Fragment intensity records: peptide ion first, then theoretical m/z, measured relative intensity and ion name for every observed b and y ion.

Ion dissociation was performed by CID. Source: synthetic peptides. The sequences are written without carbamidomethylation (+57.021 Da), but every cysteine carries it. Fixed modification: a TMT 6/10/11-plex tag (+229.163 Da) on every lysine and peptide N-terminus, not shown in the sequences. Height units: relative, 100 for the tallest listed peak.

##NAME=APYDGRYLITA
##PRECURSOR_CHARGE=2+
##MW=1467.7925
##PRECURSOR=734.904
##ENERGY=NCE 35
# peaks
793.457 100 (y7)
676.350 93 (b4)
1168.600 53 (y10)
301.207 26 (b1)
639.856 24 (b9++)
583.314 23 (b8++)
690.380 16 (b10++)
908.484 11 (y8)
445.240 7 (b6++)
561.323 6 (b3)
526.772 5 (b7++)
584.803 3 (y10++)
1071.547 2 (y9)
580.334 1 (y5)
889.473 1 (b6)
1278.704 1 (b9)

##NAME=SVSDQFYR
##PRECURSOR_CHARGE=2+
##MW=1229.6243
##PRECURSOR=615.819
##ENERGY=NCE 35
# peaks
618.330 100 (b4)
893.457 54 (b6)
746.388 44 (b5)
1056.520 32 (b7)
503.303 29 (b3)
317.202 25 (b1)
416.271 22 (b2)
815.368 20 (y6)
914.437 16 (y7)
485.251 13 (y3)
728.336 7 (y5)
175.119 6 (y1)
338.182 6 (y2)

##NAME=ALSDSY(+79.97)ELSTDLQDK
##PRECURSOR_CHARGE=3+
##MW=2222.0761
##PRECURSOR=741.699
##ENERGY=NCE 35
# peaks
376.276 100 (y1)
491.303 61 (y2)
619.361 60 (y3)
732.445 58 (y4)
804.374 27 (y11++)
1188.539 23 (b8)
1075.455 22 (b7)
847.472 21 (y5)
703.382 20 (b5)
474.764 14 (y6++)
301.207 13 (b1)
639.343 12 (y9++)
1035.552 11 (y7)
948.520 10 (y6)
616.350 8 (b4)
501.323 7 (b3)
961.945 7 (y14++)
1491.645 7 (b11)
518.280 6 (y7++)
574.822 6 (y8++)
861.887 6 (y12++)
946.412 6 (b6)
1275.571 6 (b9)
366.726 4 (y4++)
414.291 4 (b2)
310.184 3 (y3++)
1376.618 1 (b10)